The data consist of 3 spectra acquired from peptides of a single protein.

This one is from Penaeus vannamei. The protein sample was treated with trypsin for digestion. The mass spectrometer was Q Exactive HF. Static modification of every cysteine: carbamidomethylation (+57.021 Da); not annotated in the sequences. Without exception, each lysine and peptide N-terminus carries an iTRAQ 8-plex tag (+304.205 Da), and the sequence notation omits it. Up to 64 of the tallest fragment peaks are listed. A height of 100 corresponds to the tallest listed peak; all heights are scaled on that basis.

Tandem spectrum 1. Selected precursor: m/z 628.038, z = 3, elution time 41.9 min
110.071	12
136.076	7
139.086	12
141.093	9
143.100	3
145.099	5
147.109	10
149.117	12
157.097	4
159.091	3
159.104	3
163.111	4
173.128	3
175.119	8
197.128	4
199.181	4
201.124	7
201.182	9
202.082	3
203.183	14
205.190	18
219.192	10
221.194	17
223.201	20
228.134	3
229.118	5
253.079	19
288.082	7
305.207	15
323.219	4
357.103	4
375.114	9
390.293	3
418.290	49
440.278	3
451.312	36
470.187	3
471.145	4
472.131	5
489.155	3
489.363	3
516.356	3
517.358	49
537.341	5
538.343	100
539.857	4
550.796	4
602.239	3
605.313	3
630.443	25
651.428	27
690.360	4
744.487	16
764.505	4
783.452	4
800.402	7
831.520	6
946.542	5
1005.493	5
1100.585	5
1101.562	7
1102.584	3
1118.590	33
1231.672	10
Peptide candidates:
* LVINSN[+0.9840]GDLISK: 0.99
Ion assignments:
  451.312 y1
  538.343 y2
  651.428 y3
  764.505 y4
  440.278 y5^2
  418.290 b1
  517.358 b2
  630.443 b3
  744.487 b4
  831.520 b5
  946.542 b6
  1118.590 b8
  1231.672 b9
  1100.585 b8-H2O
  1101.562 b8-NH3
  390.293 a1
  489.363 a2
  202.082 int. NS
  229.118 int. DL
  288.082 int. N[+0.9840]GD
  305.207 whole tag

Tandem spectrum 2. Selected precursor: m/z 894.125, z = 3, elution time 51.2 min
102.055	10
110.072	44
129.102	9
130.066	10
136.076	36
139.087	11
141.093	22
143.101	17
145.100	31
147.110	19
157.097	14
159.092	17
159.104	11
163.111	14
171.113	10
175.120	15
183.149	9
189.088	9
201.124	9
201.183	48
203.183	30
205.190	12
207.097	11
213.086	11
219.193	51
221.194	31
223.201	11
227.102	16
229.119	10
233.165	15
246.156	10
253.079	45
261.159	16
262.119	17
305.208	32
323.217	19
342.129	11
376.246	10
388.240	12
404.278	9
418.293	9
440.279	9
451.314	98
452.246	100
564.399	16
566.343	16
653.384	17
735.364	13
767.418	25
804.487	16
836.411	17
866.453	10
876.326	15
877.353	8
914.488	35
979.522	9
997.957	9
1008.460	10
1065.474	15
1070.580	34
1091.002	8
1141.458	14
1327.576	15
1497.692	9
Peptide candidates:
* M[+15.9949]PDATGN[+0.9840]GFDLGIGVFNSDK: 0.95
Ion assignments:
  451.314 y1
  566.343 y2
  653.384 y3
  767.418 y4
  914.488 y5
  1070.580 y7
  452.246 b1
  735.364 b4
  836.411 b5
  1008.460 b7
  1065.474 b8
  1327.576 b10
  1497.692 b12

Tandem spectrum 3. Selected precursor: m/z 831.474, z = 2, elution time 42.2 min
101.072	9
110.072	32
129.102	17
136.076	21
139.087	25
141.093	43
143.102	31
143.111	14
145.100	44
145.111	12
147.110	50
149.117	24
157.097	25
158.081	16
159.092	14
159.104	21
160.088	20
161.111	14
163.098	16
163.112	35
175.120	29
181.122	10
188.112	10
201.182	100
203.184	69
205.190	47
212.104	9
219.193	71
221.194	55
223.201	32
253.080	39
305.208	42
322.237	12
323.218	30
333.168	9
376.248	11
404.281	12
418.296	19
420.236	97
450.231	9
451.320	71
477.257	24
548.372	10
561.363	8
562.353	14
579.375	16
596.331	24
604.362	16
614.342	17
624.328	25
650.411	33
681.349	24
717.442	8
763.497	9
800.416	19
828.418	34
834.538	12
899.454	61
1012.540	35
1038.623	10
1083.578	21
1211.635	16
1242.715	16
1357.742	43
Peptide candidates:
* DGFGFAIAQK: 0.99
Ion assignments:
  451.320 y1
  579.375 y2
  650.411 y3
  763.497 y4
  834.538 y5
  1038.623 y7
  1242.715 y9
  420.236 b1
  477.257 b2
  624.328 b3
  681.349 b4
  828.418 b5
  899.454 b6
  1012.540 b7
  1083.578 b8
  1211.635 b9
  561.363 y2-H2O
  562.353 y2-NH3
  596.331 a3
  101.072 immonium Q

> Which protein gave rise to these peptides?
Integrin alpha 8 (C7M84_014185, A0A3R7QHL0).

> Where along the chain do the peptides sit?
DGFGFAIAQK (482-491), MPDATGNGFDLGIGVFNSDK (492-511), LVINSNGDLISK (715-726).

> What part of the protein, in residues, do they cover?
Out of 929 residues, 42; that is 5%.